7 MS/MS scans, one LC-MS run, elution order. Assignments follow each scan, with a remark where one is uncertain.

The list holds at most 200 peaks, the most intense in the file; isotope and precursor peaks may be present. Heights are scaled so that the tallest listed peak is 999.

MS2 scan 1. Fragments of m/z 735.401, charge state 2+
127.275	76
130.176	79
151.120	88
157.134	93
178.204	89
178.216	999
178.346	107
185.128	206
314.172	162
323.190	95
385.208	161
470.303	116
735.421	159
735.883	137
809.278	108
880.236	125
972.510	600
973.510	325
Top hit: LAEALPK[GG]QSVDGK 0.80 or LAEALPKQSVDGK[GG] 0.05
Precursor neutral mass: 1468.787 Da
Annotation for the leading candidate: 972.510 -> y8, 185.128 -> b2 +LA, 314.172 -> b3 +E, 385.208 -> b4 +A, 157.134 -> a2, 973.510 -> y8 iso1

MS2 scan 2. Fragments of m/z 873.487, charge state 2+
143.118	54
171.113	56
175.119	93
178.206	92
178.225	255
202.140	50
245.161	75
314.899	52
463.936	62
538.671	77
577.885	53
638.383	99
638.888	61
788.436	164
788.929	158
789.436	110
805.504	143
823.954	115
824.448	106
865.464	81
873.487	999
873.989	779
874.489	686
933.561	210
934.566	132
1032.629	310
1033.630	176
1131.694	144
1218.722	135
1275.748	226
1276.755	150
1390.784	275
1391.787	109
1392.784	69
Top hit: VAGQDGSVVQFK[GG]IKR 0.60 or VAGQDGSVVQFKIK[GG]R 0.35
Precursor neutral mass: 1744.959 Da
Annotation for the leading candidate: 175.119 -> y1 +R, 805.504 -> y5, 933.561 -> y6 +Q, 1032.629 -> y7 +V, 1131.694 -> y8 +V, 1218.722 -> y9 +S, 1275.748 -> y10 +G, 638.383 -> y10++, 1390.784 -> y11 +D, 788.436 -> y13++ +GQ, 823.954 -> y14++ +A, 171.113 -> b2 +VA, 143.118 -> a2, 873.487 -> precursor++, 638.888 -> y10++ iso1, 824.448 -> y14++ iso1, 873.989 -> precursor++ iso1, 874.489 -> precursor++ iso2, 934.566 -> y6 iso1, 1033.630 -> y7 iso1, 1276.755 -> y10 iso1, 1391.787 -> y11 iso1, 1392.784 -> y11 iso2

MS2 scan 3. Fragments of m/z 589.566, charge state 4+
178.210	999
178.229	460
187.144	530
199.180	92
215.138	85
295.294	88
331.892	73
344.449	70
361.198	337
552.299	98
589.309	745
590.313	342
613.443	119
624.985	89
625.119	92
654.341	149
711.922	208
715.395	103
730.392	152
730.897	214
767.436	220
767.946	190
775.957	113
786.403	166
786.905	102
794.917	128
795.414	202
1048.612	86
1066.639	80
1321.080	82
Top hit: [Gln->pyro-Glu]-QKVDSLLENLEK[GG]IEKEQSK 0.30 or [Gln->pyro-Glu]-QKVDSLLENLEKIEK[GG]EQSK 0.25 or none of these 0.45
Precursor neutral mass: 2354.235 Da
Annotation for the leading candidate: 552.299 -> y8++, 730.392 -> y11++ +NLE, 794.917 -> y12++ +E, 654.341 -> b6, 767.436 -> b7 +L, 786.403 -> y12-NH3++, 730.897 -> y11++ iso1, 786.905 -> y12-NH3++ iso1, 795.414 -> y12++ iso1

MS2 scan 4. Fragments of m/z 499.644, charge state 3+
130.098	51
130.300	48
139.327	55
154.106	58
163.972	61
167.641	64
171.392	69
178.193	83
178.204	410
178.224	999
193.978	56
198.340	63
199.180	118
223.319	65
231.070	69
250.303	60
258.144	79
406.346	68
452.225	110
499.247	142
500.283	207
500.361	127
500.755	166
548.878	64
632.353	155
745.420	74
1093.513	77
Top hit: LIALLEVLSQK[GG]R 0.60 or none of these 0.40
Precursor neutral mass: 1495.910 Da
Annotation: 632.353 -> y4, 745.420 -> y5 +L, 199.180 -> a2

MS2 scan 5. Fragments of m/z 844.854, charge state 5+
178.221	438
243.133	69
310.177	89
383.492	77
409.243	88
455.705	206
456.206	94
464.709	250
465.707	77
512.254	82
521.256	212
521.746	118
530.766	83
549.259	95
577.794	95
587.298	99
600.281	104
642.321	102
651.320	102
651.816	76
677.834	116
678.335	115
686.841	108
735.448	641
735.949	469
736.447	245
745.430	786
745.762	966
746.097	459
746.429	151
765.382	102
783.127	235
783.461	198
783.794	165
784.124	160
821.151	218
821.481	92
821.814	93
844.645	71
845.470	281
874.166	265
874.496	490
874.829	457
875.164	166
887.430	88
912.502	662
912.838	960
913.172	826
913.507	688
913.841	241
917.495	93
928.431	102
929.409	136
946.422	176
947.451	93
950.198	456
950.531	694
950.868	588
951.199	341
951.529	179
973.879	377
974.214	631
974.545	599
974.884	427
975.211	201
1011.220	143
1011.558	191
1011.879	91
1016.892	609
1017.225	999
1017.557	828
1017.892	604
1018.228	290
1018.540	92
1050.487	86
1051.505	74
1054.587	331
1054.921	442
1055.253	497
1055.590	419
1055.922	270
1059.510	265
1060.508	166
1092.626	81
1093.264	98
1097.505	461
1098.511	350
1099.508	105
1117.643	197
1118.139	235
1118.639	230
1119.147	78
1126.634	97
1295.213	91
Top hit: K[GG]DGNASGTTLLEALDC[Carbamidomethyl]ILPPTRPTDKPLRLPLQDVYK 0.90
Explained intensity: 78%
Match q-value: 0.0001
Precursor neutral mass: 4219.234 Da
Annotation: 310.177 -> y2 +YK, 409.243 -> y3 +V, 735.448 -> y12++, 1117.643 -> y19++, 745.430 -> y19+++, 783.127 -> y20+++ +L, 874.166 -> y22+++ +C[Carbamidomethyl]I, 912.502 -> y23+++ +D, 950.198 -> y24+++ +L, 973.879 -> y25+++ +A, 1016.892 -> y26+++ +E, 1054.587 -> y27+++ +L, 600.281 -> b5, 946.422 -> b9, 1059.510 -> b10 +L, 651.320 -> b12++ +LE, 686.841 -> b13++ +A, 464.709 -> b9-H2O++, 521.256 -> b10-H2O++, 521.746 -> b10-NH3++, 577.794 -> b11-H2O++, 642.321 -> b12-H2O++, 677.834 -> b13-H2O++, 243.133 -> int. LE, 651.816 -> b12++ iso1, 678.335 -> b13-H2O++ iso1, 735.949 -> y12++ iso1, 736.447 -> y12++ iso2, 745.762 -> y19+++ iso1, 746.097 -> y19+++ iso2, 746.429 -> y19+++ iso3, 783.461 -> y20+++ iso1, 783.794 -> y20+++ iso2, 784.124 -> y20+++ iso3, 874.496 -> y22+++ iso1, 874.829 -> y22+++ iso2, 875.164 -> y22+++ iso3, 912.838 -> y23+++ iso1, 913.172 -> y23+++ iso2, 913.507 -> y23+++ iso3, 950.531 -> y24+++ iso1, 950.868 -> y24+++ iso2, 951.199 -> y24+++ iso3, 974.214 -> y25+++ iso1, 974.545 -> y25+++ iso2, 974.884 -> y25+++ iso3, 1017.225 -> y26+++ iso1, 1017.557 -> y26+++ iso2, 1017.892 -> y26+++ iso3, 1054.921 -> y27+++ iso1, 1055.253 -> y27+++ iso2, 1055.590 -> y27+++ iso3, 1060.508 -> b10 iso1, 1118.139 -> y19++ iso1, 1118.639 -> y19++ iso2, 1119.147 -> y19++ iso3

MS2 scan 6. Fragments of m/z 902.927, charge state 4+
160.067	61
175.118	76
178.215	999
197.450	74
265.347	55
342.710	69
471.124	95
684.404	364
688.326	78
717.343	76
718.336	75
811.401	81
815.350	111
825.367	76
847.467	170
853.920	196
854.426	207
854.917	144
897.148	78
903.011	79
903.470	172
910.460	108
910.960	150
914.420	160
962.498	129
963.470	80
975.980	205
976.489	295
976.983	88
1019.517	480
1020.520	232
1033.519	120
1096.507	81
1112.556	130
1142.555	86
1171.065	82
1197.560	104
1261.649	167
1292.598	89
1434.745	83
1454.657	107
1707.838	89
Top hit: AEGSDVANAVLDGADC[Carbamidomethyl]IMLSGETAK[GG]GDYPLEAVR 0.90
Explained intensity: 54%
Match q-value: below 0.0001
Precursor neutral mass: 3607.679 Da
Annotation: 175.118 -> y1 +R, 684.404 -> y6, 342.710 -> y6++, 847.467 -> y7 +Y, 962.498 -> y8 +D, 1019.517 -> y9 +G, 1261.649 -> y10 +K[GG], 853.920 -> y15++, 910.460 -> y16++ +L, 975.980 -> y17++ +M, 1112.556 -> y19++ +C[Carbamidomethyl]I, 815.350 -> b9, 914.420 -> b10 +V, 1454.657 -> b28-NH3++, 854.426 -> y15++ iso1, 910.960 -> y16++ iso1, 976.489 -> y17++ iso1, 976.983 -> y17++ iso2, 1020.520 -> y9 iso1

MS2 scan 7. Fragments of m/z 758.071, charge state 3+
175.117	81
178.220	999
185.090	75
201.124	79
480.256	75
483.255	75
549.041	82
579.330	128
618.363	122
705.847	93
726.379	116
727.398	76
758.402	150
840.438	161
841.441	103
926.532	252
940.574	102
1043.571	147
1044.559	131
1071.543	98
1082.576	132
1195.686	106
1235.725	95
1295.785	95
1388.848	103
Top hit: LTEQLDTYILK[GG]NFVAFSR 0.90
Explained intensity: 26%
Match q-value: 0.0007
Precursor neutral mass: 2271.191 Da
Annotation: 175.117 -> y1 +R, 480.256 -> y4 +AFS, 579.330 -> y5 +V, 726.379 -> y6 +F, 840.438 -> y7 +N, 1082.576 -> y8 +K[GG], 727.398 -> y11-H2O++, 1071.543 -> y17-NH3++, 841.441 -> y7 iso1

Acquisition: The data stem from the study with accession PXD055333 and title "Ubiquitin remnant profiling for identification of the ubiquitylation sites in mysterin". The biological source of the sample is Homo sapiens. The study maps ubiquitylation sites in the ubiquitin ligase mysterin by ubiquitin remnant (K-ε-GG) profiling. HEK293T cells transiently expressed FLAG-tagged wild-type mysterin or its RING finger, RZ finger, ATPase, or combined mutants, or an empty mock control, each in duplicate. Sample conditions: strain: HEK293T; material: cells; genotype: mysterin RING finger and RZ finger mutant (H4014N/H4509A) overexpression; extract: K-ε-GG ubiquitin remnant peptide enrichment. The digesting enzyme was trypsin. Spectra were acquired by HCD fragmentation; the instrument was Orbitrap Fusion Lumos.